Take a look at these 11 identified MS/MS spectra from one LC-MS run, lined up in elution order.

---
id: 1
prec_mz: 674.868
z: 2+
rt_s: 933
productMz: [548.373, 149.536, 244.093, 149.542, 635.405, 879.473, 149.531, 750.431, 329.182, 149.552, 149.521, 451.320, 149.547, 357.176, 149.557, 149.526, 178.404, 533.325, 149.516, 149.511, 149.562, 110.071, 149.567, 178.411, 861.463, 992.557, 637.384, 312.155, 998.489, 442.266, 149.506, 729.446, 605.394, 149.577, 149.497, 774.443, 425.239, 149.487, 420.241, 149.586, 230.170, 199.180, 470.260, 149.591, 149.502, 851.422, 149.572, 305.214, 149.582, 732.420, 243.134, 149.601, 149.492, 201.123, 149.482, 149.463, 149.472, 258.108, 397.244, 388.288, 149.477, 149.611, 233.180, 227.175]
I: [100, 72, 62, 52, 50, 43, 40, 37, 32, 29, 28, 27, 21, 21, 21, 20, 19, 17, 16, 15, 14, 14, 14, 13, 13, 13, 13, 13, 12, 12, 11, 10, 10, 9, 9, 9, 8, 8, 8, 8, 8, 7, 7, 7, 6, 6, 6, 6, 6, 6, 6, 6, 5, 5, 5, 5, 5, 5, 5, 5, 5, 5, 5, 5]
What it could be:
1. AGDLLEDSPK[+304.2071] - 99%
Bonds covered: 7 of 9
Peaks accounted for:
- y1, 451.32
- y2, 548.37
- y3, 635.41
- y4, 750.43
- y5, 879.47
- y6, 992.56
- b3, 244.09
- b4, 357.18
- b5, 470.26
- y4-H2O, 732.42
- y5-H2O, 861.46
- a4, 329.18
- a5, 442.27
- tag ion, 305.21

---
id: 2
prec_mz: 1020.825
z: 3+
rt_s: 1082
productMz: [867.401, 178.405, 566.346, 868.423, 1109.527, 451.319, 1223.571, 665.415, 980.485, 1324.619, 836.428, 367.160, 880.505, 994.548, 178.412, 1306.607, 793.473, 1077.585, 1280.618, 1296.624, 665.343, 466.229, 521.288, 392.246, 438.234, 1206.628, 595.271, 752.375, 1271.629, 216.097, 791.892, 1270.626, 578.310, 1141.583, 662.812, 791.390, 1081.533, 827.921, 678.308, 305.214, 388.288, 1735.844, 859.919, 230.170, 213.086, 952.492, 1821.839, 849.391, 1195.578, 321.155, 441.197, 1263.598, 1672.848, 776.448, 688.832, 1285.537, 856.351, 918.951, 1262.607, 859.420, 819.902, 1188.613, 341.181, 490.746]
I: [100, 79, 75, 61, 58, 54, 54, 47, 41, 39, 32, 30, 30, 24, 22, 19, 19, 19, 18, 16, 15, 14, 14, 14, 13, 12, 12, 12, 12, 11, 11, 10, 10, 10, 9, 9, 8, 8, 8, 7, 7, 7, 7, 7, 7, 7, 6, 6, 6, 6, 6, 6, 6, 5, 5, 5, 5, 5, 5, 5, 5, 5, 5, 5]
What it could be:
1. [+304.2071]-SEGSSDLENTPGPDVEM[+15.9949]NSQVDK[+304.2071] isolated at M+1 - 99%
Bonds covered: 20 of 22
Peaks accounted for:
- y1, 451.32
- y2, 566.35
- y3, 665.42
- y4, 793.47
- y5, 880.51
- y6, 994.55
- y7, 1141.58
- y8, 1270.63
- y11^2, 791.39
- y12^2, 819.90
- y13, 1735.84
- y13^2, 868.42
- y14^2, 918.95
- b1, 392.25
- b2, 521.29
- b3, 578.31
- b4, 665.34
- b5, 752.38
- b6, 867.40
- b7, 980.49
- b8, 1109.53
- b9, 1223.57
- b10, 1324.62
- y4-NH3, 776.45
- y7-CH4SO, 1077.59
- y8-CH4SO, 1206.63
- y13-CH4SO^2, 836.43
- y13-H2O^2, 859.42
- y13-NH3^2, 859.92
- b6-H2O, 849.39
- b10-H2O, 1306.61
- a7, 952.49
- a8, 1081.53
- a9, 1195.58
- a10, 1296.62
- int PD, 213.09
- int NT, 216.10
- int PGPD, 367.16
- int PDVE, 441.20
- int PGPDV, 466.23
- int PGPDVE, 595.27
- tag ion, 305.21
- y11^2 M+1, 791.89
- y8 M+1, 1271.63

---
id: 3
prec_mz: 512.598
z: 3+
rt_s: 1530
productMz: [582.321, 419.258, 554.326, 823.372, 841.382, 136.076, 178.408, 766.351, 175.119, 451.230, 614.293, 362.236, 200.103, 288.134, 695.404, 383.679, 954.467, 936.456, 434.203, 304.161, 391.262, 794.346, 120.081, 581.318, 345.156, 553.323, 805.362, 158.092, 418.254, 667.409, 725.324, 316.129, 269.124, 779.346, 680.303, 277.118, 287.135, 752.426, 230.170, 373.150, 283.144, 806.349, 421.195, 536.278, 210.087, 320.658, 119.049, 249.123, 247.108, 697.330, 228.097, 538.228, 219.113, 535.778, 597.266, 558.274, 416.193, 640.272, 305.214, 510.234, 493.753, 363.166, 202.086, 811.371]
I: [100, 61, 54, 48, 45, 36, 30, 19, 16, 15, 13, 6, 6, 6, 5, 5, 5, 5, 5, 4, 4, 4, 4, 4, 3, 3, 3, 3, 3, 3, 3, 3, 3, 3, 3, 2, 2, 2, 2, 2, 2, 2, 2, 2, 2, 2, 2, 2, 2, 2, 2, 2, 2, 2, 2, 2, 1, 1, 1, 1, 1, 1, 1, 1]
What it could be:
1. [+304.2071]-GGYIGST[-18.0106]YFER - 90%
Bonds covered: 10 of 10
Peaks accounted for:
- y1, 175.12
- y2, 304.16
- y3, 451.23
- y4, 614.29
- y5, 697.33
- y7, 841.38
- y7^2, 421.20
- y8, 954.47
- b1, 362.24
- b2, 419.26
- b3, 582.32
- b4, 695.40
- b5, 752.43
- y1-NH3, 158.09
- y2-NH3, 287.14
- y3-NH3, 434.20
- y4-NH3, 597.27
- y5-NH3, 680.30
- y6-H2O, 766.35
- y6-H2O^2, 383.68
- y7-H2O, 823.37
- y8-H2O, 936.46
- a2, 391.26
- a3, 554.33
- a4, 667.41
- int GST[-18.0106]-H2O, 210.09
- int T[-18.0106]Y-CO, 219.11
- int GST[-18.0106], 228.10
- int T[-18.0106]Y, 247.11
- int FE-CO, 249.12
- int FE, 277.12
- F immonium, 120.08
- Y immonium, 136.08
- tag ion, 305.21

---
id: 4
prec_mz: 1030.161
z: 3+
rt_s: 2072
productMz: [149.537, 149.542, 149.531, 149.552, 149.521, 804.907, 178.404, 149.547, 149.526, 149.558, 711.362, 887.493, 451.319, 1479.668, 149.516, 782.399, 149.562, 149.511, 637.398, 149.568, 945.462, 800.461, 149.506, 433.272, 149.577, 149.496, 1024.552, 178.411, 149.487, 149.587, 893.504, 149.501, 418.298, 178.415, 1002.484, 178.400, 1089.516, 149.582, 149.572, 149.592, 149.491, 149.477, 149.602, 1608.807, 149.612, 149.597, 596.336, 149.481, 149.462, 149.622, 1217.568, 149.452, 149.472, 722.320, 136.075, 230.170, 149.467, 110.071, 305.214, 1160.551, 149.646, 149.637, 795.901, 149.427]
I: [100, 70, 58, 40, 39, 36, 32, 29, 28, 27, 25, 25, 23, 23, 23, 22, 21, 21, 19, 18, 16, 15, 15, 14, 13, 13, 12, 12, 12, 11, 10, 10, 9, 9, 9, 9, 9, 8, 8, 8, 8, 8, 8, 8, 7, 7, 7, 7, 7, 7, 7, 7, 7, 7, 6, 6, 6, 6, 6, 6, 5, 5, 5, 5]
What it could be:
1. [+304.2071]-QYDAYGSAGFDPGASGSQHSYWK[+304.2071] isolated at M+1 - 99%
Bonds covered: 15 of 22
Peaks accounted for:
- y1, 451.32
- y2, 637.40
- y3, 800.46
- y4, 887.49
- y5, 1024.55
- y12, 1608.81
- y12^2, 804.91
- b1, 433.27
- b2, 596.34
- b3, 711.36
- b4, 782.40
- b5, 945.46
- b6, 1002.48
- b7, 1089.52
- b8, 1160.55
- b9, 1217.57
- b11, 1479.67
- y12-H2O^2, 795.90
- H immonium, 110.07
- Y immonium, 136.08
- tag ion, 305.21

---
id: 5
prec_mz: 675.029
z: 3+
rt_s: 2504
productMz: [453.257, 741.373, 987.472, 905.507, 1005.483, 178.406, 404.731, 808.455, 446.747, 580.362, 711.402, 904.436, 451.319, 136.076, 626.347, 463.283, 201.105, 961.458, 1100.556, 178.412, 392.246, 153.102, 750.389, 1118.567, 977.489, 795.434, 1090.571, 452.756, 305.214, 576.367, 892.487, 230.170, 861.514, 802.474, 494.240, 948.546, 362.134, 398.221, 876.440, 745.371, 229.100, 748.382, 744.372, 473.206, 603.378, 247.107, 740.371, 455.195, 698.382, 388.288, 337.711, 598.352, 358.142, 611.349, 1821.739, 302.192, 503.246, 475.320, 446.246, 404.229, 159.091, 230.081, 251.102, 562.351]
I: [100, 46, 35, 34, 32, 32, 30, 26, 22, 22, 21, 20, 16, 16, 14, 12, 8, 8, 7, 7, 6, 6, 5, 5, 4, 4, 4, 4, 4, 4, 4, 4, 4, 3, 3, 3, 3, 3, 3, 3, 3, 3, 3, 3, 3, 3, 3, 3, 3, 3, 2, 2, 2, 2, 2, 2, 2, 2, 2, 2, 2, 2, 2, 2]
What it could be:
1. [+304.2071]-SAYDYTIPPMEK[+304.2071] - 99%
Bonds covered: 11 of 11; Termini: one end was not made by the enzyme
Peaks accounted for:
- y1, 451.32
- y2, 580.36
- y3, 711.40
- y4, 808.46
- y4^2, 404.73
- y5, 905.51
- y5^2, 453.26
- b1, 392.25
- b2, 463.28
- b3, 626.35
- b4, 741.37
- b5, 904.44
- b6, 1005.48
- b7, 1118.57
- y2-H2O, 562.35
- b6-H2O, 987.47
- b7-H2O, 1100.56
- a3, 598.35
- a5, 876.44
- a6, 977.49
- a7, 1090.57
- int PM-CO, 201.11
- int PM, 229.10
- int PME, 358.14
- int PPME, 455.20
- Y immonium, 136.08
- tag ion, 305.21

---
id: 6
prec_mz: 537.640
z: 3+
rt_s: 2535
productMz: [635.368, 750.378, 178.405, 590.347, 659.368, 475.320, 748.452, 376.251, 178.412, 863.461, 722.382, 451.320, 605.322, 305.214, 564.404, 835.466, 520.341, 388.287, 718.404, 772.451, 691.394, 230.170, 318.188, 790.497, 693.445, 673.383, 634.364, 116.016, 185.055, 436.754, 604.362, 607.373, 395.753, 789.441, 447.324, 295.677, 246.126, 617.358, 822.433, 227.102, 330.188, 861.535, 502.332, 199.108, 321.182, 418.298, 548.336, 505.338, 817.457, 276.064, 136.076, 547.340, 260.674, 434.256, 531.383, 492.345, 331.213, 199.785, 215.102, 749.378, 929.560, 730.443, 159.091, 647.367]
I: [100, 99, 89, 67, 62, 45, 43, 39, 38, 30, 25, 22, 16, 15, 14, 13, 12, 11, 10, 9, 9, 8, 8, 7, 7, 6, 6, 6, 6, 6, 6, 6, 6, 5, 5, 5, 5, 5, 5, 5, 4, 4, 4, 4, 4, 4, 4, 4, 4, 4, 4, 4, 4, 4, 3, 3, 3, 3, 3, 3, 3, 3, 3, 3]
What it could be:
1. [+304.2071]-AVDC[+57.0215]LLDS[-18.0106]K[+304.2071] - 90%
Bonds covered: 8 of 8
Peaks accounted for:
- y1, 451.32
- y2, 520.34
- y2^2, 260.67
- y3, 635.37
- y3^2, 318.19
- y4, 748.45
- y5, 861.54
- b1, 376.25
- b2, 475.32
- b3, 590.35
- b4, 750.38
- b5, 863.46
- y2-H2O, 502.33
- y3-H2O, 617.36
- y4-H2O, 730.44
- a2, 447.32
- a4, 722.38
- a5, 835.47
- int DS[-18.0106], 185.06
- int VD, 215.10
- int DC[+57.0215], 276.06
- tag ion, 305.21

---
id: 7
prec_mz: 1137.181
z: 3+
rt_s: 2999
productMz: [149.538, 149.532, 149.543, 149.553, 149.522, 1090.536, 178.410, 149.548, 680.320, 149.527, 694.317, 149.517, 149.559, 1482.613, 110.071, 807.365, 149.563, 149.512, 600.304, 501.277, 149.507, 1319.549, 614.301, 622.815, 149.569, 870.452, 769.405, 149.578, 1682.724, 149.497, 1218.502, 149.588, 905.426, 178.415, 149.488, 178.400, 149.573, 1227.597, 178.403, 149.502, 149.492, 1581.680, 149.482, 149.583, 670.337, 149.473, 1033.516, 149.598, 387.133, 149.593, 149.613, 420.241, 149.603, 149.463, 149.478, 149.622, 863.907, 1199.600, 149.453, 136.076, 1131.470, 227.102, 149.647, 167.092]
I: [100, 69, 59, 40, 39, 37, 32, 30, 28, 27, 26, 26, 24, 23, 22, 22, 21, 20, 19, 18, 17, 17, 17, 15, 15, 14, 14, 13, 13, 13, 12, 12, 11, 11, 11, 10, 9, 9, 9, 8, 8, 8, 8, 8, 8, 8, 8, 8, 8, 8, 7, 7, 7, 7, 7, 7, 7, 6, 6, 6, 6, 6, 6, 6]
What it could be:
1. [+304.2071]-DYSVTYGHC[+57.0215]PEITVYTSC[+57.0215]C[+57.0215]YFPSAAR isolated at M+1 - 99%
Bonds covered: 16 of 25
Peaks accounted for:
- y5, 501.28
- y9, 1131.47
- y10, 1218.50
- y11, 1319.55
- y12, 1482.61
- y13, 1581.68
- y14, 1682.72
- b1, 420.24
- b3, 670.34
- b4, 769.41
- b5, 870.45
- b6, 1033.52
- b7, 1090.54
- b8, 1227.60
- b8^2, 614.30
- b9^2, 694.32
- b11^2, 807.37
- b12^2, 863.91
- b13-H2O^2, 905.43
- a8, 1199.60
- int C[+57.0215]PE, 387.13
- H immonium, 110.07
- Y immonium, 136.08

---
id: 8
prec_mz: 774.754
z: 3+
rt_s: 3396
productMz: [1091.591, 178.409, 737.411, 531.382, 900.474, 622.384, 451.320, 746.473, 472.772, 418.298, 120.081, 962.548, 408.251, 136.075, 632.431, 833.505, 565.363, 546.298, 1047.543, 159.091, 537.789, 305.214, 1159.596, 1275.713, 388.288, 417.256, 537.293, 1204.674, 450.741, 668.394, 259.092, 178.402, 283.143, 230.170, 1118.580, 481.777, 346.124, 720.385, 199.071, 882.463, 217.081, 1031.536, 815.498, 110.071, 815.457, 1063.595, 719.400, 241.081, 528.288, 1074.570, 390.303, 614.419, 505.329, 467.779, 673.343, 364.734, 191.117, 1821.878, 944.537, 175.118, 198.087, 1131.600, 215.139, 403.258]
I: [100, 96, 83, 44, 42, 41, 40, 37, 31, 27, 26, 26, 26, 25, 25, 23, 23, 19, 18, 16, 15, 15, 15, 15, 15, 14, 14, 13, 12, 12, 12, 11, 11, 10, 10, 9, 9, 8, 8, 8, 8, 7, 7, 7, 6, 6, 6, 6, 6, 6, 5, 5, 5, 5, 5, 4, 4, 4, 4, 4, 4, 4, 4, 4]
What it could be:
1. [+304.2071]-LITNSEEIAFYN[+0.9840]GNK[+304.2071] - 99%
Bonds covered: 14 of 14
Peaks accounted for:
- y1, 451.32
- y2, 565.36
- y3, 622.38
- y4, 737.41
- y5, 900.47
- y5^2, 450.74
- y6, 1047.54
- y7, 1118.58
- b1, 418.30
- b2, 531.38
- b3, 632.43
- b4, 746.47
- b5, 833.51
- b6, 962.55
- b7, 1091.59
- b8, 1204.67
- b9, 1275.71
- y4-H2O, 719.40
- y4-NH3, 720.39
- b3-H2O, 614.42
- b5-H2O, 815.50
- b6-H2O, 944.54
- b7-NH3, 1074.57
- a1, 390.30
- a7, 1063.60
- int SE-H2O, 199.07
- int IT, 215.14
- int SE, 217.08
- int EE-H2O, 241.08
- int EE, 259.09
- int SEE, 346.12
- F immonium, 120.08
- Y immonium, 136.08
- tag ion, 305.21

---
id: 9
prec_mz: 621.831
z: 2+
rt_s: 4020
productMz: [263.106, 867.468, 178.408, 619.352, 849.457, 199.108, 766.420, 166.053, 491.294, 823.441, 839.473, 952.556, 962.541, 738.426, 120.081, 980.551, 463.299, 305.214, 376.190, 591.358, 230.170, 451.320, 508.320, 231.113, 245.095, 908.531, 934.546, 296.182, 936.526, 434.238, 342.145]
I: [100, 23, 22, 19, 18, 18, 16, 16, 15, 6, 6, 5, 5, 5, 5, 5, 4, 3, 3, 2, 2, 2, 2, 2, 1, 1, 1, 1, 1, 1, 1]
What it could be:
1. [+304.2071]-WQFTLPM[+15.9949] - 99%
Bonds covered: 6 of 6; Termini: one end was not made by the enzyme
Peaks accounted for:
- y1, 166.05
- y2, 263.11
- y3, 376.19
- b1, 491.29
- b2, 619.35
- b3, 766.42
- b4, 867.47
- b5, 980.55
- y2-CH4SO, 199.11
- y2-H2O, 245.10
- b4-H2O, 849.46
- b5-H2O, 962.54
- a1, 463.30
- a2, 591.36
- a3, 738.43
- a4, 839.47
- a5, 952.56
- F immonium, 120.08
- tag ion, 305.21

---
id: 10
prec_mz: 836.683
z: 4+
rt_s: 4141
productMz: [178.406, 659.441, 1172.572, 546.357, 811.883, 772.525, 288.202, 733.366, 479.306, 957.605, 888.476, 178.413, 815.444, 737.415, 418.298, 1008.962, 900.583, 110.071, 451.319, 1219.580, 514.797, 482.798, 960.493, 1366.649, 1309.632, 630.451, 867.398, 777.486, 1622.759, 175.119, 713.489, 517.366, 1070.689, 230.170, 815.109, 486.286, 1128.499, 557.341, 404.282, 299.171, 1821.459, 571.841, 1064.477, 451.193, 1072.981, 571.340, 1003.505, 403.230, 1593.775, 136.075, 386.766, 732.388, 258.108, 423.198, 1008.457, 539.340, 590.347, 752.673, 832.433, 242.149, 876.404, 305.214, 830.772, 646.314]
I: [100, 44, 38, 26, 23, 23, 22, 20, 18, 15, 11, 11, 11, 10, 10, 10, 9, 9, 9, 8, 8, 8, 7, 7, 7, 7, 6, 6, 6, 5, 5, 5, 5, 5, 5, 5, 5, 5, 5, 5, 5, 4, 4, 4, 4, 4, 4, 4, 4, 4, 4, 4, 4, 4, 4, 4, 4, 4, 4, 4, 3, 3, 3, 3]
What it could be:
1. [+304.2071]-IQILQGLQETYEPSEHPDQVPC[+57.0215]SLTR isolated at M+1 - 99%
Bonds covered: 17 of 25
Peaks accounted for:
- y1, 175.12
- y6, 733.37
- y7, 832.43
- y8, 960.49
- y10, 1172.57
- y11, 1309.63
- y14, 1622.76
- y14^2, 811.88
- y15^2, 876.40
- y17^2, 1008.46
- y18^2, 1072.98
- b1, 418.30
- b2, 546.36
- b3, 659.44
- b4, 772.53
- b5, 900.58
- b6, 957.61
- b7, 1070.69
- y11-H2O^2, 646.31
- y15-H2O^2, 867.40
- y18-NH3^2, 1064.48
- y19-NH3^2, 1128.50
- int QI, 242.15
- int QE, 258.11
- int LQG, 299.17
- int PSEH, 451.19
- H immonium, 110.07
- Y immonium, 136.08
- tag ion, 305.21
- y17^2 M+1, 1008.96

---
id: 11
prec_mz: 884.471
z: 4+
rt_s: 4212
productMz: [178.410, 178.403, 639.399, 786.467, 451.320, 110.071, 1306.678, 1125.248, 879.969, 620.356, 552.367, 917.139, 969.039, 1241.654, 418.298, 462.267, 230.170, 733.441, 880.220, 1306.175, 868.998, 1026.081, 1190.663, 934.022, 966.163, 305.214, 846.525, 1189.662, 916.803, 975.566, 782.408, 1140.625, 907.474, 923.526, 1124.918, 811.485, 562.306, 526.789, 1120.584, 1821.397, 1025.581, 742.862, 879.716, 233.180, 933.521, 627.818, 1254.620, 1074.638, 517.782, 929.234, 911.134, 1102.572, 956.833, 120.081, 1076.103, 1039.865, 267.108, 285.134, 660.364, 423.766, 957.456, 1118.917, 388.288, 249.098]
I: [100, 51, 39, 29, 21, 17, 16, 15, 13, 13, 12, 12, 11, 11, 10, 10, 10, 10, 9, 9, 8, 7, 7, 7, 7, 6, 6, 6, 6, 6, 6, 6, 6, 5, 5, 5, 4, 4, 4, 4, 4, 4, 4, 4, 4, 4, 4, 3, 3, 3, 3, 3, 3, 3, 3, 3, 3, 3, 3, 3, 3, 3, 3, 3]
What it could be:
1. [+304.2071]-LSDLLEVDK[+304.2071]DEALTESDEHFSTK[+304.2071] isolated at M+1 - 99%
Bonds covered: 20 of 22
Peaks accounted for:
- y1, 451.32
- y2, 552.37
- y3, 639.40
- y4, 786.47
- y5, 923.53
- y5^2, 462.27
- y6^2, 526.79
- y8, 1254.62
- y8^2, 627.82
- y10^2, 742.86
- y15^3, 782.41
- b1, 418.30
- b3, 620.36
- b4, 733.44
- b5, 846.53
- b6, 975.57
- b7, 1074.64
- b8, 1189.66
- b9^2, 811.49
- b10^2, 869.00
- b11^2, 933.52
- b12^2, 969.04
- b13^2, 1025.58
- b14^2, 1076.10
- b15^2, 1140.63
- b17^2, 1241.65
- b18^2, 1306.18
- b19^3, 916.80
- y6-H2O^2, 517.78
- parent-H2O^4, 879.72
- parent-NH3^4, 879.97
- int EH-H2O, 249.10
- int EH, 267.11
- int HF, 285.13
- H immonium, 110.07
- F immonium, 120.08
- tag ion, 305.21
- parent-NH3^4 M+1, 880.22
- b19^3 M+1, 917.14
- b11^2 M+1, 934.02
- b13^2 M+1, 1026.08
- b8 M+1, 1190.66
- b18^2 M+1, 1306.68

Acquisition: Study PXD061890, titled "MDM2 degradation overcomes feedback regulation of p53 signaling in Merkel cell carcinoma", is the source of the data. In terms of species, the sample is from Homo sapiens. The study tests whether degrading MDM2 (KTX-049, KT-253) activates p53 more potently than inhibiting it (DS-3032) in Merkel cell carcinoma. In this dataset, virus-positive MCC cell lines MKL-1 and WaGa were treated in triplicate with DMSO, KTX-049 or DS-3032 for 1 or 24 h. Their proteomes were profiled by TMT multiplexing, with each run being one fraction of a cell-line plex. The proteins underwent trypsin digestion. The instrument was Orbitrap Fusion Lumos, and the fragmentation method was HCD.